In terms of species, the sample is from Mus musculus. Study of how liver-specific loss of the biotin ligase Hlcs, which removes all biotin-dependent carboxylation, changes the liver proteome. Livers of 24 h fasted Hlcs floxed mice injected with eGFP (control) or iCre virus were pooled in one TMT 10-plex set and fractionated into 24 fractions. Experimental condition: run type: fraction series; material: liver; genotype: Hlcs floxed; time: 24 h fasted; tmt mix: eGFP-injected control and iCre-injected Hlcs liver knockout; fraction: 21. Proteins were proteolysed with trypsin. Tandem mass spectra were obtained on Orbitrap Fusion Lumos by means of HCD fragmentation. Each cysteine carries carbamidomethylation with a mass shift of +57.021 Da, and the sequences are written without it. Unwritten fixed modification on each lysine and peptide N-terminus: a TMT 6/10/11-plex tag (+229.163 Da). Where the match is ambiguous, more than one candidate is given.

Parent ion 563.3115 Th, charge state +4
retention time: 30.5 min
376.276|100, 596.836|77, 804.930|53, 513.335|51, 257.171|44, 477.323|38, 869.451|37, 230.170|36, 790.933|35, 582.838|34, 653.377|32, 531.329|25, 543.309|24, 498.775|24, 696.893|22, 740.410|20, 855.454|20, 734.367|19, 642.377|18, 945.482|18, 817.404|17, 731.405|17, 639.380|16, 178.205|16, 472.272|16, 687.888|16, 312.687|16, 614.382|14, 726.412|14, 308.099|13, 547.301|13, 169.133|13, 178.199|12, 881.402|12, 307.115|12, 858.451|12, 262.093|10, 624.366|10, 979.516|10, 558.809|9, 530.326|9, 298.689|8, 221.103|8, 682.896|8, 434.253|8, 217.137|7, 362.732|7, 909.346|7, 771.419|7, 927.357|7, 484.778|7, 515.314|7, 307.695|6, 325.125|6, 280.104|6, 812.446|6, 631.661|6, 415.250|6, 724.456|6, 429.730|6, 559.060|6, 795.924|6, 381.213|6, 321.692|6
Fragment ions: y1 at 376.276 | y2 at 513.335 | y2^2 at 257.171 | y3 at 642.377 | y3^2 at 321.692 | y4 at 771.419 | y5 at 858.451 | y5^2 at 429.730 | y6 at 945.482 | b2 at 415.250 | b3 at 472.272 | b4 at 543.309 | b7^2 at 434.253 | b8^2 at 498.775 | b9^2 at 547.301 | b10^2 at 596.836 | b11^2 at 653.377 | b12^2 at 696.893 | b13^2 at 740.410 | b14^2 at 804.930 | b15^2 at 869.451 | y3-H2O at 624.366 | y3-H2O^2 at 312.687 | b8-NH3 at 979.516 | b12-H2O^2 at 687.888 | b13-H2O^2 at 731.405 | b14-H2O^2 at 795.924 | a4 at 515.314 | precursor-H2O^4 at 558.809 | precursor-NH3^4 at 559.060 | intact tag at 230.170
Rank 1: GQGAPAREPVISSEEHK (99%)
Theoretical neutral mass: 2249.2170 Da
Intensity explained: 63%
Bonds covered: 13 of 16
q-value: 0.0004
Source protein: Cilia- and flagella-associated protein 298 (Cfap298, Q8BL95)
Species: Mus musculus
Order not shown by the fragments: G1-Q2, P5-R7